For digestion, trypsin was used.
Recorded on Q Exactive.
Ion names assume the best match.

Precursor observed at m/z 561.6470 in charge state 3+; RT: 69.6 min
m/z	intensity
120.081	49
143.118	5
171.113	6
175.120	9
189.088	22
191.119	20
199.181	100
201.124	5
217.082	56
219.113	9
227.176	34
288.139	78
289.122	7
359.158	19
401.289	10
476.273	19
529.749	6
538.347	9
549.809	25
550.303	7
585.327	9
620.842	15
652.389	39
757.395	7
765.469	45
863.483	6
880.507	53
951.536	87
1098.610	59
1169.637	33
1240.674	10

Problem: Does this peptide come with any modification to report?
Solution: No reportable modification.

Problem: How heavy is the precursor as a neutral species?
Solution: 1681.919 Da, i.e. (m/z − 1.00728) × 3.

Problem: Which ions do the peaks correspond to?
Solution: 120.081 -> Imm-F; 175.120 -> y1; 189.088 -> SE-CO internal; 191.119 -> AF-CO internal; 199.181 -> a2; 201.124 -> LS internal; 217.082 -> SE internal; 219.113 -> AF internal; 227.176 -> b2; 359.158 -> SEAA internal; 401.289 -> y3; 476.273 -> y8^2; 538.347 -> y4; 549.809 -> y9^2; 585.327 -> b6; 620.842 -> y11^2; 652.389 -> y5; 765.469 -> y6; 863.483 -> y7-NH3; 880.507 -> y7; 951.536 -> y8; 1098.610 -> y9; 1169.637 -> y10; 1240.674 -> y11

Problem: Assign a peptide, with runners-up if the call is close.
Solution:
* LLSEAAFADINHLLR (99%)

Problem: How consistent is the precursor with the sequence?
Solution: Calc. m/z 561.6457, error +2.4 ppm.

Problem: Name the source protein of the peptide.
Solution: Fumarate hydratase class I (fumB, Q57DG1), residues 47 to 61.